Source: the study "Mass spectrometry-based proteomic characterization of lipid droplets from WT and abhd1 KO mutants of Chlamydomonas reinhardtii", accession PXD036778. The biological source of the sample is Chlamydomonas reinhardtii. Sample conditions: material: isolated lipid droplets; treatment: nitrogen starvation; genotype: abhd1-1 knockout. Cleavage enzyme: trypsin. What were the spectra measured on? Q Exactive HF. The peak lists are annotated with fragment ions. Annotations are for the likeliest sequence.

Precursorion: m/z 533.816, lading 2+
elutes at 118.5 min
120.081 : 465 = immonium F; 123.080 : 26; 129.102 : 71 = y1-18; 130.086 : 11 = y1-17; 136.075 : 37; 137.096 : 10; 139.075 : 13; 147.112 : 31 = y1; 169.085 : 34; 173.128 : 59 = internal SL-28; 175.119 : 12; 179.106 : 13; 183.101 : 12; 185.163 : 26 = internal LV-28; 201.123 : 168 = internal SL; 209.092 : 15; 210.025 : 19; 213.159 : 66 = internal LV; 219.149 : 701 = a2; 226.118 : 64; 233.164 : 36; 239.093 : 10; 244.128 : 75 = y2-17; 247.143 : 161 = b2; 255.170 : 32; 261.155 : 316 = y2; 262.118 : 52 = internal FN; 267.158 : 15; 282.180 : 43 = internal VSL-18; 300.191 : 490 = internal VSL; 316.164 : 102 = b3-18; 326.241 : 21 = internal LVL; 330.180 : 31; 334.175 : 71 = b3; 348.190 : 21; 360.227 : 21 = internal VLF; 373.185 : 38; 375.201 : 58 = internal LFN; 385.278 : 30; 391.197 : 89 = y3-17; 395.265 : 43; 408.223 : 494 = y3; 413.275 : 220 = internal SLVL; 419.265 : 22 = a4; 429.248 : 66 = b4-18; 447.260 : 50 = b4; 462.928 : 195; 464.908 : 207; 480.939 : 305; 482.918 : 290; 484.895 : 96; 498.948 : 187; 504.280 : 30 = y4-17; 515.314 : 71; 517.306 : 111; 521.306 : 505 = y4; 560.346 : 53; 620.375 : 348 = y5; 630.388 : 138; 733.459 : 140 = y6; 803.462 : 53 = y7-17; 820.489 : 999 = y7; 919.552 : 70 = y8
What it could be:
* FVSLVLFNK (0.99)
Matched intensity: 74%; Backbone bonds with an ion: 8 of 8; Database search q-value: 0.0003; From protein: Betaine lipid synthase (BTA1, Q6DN05); Protein positions: 473-481; Order taken from the database: none